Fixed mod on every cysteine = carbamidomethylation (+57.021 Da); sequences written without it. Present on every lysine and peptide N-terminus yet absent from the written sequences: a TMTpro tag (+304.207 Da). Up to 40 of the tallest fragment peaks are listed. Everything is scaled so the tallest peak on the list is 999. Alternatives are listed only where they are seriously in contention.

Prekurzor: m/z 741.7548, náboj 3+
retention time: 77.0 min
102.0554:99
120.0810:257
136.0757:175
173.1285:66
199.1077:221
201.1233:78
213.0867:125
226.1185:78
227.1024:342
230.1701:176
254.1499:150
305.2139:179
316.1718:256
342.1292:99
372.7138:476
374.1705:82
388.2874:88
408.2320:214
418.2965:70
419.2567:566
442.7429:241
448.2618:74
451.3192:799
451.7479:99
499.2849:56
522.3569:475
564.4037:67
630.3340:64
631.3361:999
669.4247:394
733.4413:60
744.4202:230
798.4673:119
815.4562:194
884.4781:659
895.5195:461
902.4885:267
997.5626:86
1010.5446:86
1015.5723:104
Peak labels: y1 +K at 451.3192 | y2 +A at 522.3569 | y3 +F at 669.4247 | y4 +E at 798.4673 | y5 +P at 895.5195 | y5++ at 448.2618 | y6 +D at 1010.5446 | b1 +N at 419.2567 | b3 +PD at 631.3361 | b4 +L at 744.4202 | b5 +A at 815.4562 | b6 +S at 902.4885 | b7 +L at 1015.5723 | b2-NH3 at 499.2849 | b6-H2O at 884.4781 | b7-H2O at 997.5626 | int. SL-CO at 173.1285 | int. PE-CO at 199.1077 | int. SL at 201.1233 | int. PD at 213.0867 | int. PE at 227.1024 | int. DPE at 342.1292 | int. PEF at 374.1705 | imm. E at 102.0554 | imm. F at 120.0810 | intact tag at 305.2139
Candidates, best first:
#1 NPDLASLVVDPEFAK: 99%
Modifications: only the fixed ones | Formula: C89[13C]14H165N19[15N]4O30 | Backbone bonds with an ion: 12 of 14

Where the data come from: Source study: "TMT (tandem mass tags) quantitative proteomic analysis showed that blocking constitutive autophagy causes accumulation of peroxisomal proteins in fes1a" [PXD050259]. Sample: Arabidopsis thaliana. Experimental condition: material: seedlings; medium: MS solid medium. The digest was prepared with trypsin. The fragmentation method was HCD, and the measurements were made on Q Exactive HF.